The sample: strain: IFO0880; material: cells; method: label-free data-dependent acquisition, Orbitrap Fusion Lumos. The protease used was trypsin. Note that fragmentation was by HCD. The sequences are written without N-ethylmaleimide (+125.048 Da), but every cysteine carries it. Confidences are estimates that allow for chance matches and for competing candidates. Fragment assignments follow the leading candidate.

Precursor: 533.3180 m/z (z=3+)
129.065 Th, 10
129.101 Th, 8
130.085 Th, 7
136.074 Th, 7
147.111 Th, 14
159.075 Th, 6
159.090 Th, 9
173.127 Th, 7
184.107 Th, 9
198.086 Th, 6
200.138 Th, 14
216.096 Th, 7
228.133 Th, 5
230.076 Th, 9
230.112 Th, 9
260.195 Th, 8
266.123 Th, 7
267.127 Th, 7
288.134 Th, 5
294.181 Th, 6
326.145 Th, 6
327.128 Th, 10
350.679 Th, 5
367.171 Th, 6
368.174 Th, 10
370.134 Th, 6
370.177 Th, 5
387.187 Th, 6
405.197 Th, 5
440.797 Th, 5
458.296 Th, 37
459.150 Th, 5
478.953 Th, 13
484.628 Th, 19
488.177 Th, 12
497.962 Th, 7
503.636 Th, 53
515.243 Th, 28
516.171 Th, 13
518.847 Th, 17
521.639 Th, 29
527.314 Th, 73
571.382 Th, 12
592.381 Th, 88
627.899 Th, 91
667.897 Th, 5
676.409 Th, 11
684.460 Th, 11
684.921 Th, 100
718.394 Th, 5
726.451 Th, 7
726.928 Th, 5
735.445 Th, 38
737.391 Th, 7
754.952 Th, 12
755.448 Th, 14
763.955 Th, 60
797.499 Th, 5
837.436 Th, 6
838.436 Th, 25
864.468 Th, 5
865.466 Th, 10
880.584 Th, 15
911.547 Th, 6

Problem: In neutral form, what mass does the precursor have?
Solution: Computed: 1596.932 Da. Method: (m/z − 1.00728) × 3.

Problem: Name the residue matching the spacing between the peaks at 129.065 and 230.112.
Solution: The step is 101.047; threonine (T) has residue mass 101.048 and matches it.

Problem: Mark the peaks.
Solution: 129.065 -> b2 | 129.101 -> y1-H2O | 130.085 -> y1-NH3 | 147.111 -> y1 | 159.075 -> internal-GT | 198.086 -> internal-TN-H2O | 216.096 -> internal-TN | 230.112 -> b3 | 260.195 -> y2 | 326.145 -> b4-H2O | 327.128 -> b4-NH3 | 350.679 -> b7-H2O²⁺ | 440.797 -> y8²⁺ | 458.296 -> y4 | 518.847 -> y9²⁺ | 527.314 -> p-H2O³⁺ | 571.382 -> y5 | 592.381 -> y10²⁺ | 627.899 -> y11²⁺ | 676.409 -> y12-NH3²⁺ | 684.460 -> y6 | 684.921 -> y12²⁺ | 726.928 -> y13-NH3²⁺ | 735.445 -> y13²⁺ | 754.952 -> y14-H2O²⁺ | 755.448 -> y14-NH3²⁺ | 763.955 -> y14²⁺ | 880.584 -> y8

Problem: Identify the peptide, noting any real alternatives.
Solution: AGTNAFRPVLLPTLK
Confidence: 99%

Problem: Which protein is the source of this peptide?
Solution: RHTO0S24e01596g1_1 (RHTO0S_24e01596g, A0A061BGW2, Rhodotorula toruloides), residues 1881 to 1895 (other genes whose proteins hold it: 2).

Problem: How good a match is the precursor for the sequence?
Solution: Computed m/z 533.3190, giving -1.9 ppm error.